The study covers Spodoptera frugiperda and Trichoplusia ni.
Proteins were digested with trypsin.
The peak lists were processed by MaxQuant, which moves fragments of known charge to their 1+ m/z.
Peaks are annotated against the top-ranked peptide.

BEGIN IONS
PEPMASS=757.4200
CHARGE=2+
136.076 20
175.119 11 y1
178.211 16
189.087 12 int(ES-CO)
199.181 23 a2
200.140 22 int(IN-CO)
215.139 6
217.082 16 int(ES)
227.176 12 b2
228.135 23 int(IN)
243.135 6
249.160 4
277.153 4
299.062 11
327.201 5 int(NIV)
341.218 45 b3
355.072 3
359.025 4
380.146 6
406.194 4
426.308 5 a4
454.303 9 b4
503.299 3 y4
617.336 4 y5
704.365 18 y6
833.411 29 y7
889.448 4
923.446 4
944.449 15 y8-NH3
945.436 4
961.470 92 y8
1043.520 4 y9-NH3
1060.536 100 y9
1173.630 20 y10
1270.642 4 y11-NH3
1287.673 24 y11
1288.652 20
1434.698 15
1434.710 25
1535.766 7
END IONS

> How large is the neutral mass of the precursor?
1512.825 Da. Working: subtract the proton mass 1.00728 from the m/z, then multiply by 2.

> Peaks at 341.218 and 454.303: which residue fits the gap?
The two peaks differ by 113.085; this matches leucine or isoleucine (L/I), residue mass 113.084.

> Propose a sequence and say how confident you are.
LINIVQESNSIQR
Reliability: 0.99

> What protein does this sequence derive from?
SFRICE_007713 (SFRICE_007713, A0A2H1W8W0, Spodoptera frugiperda), residues 235 to 247 (other genes whose proteins hold it: 2).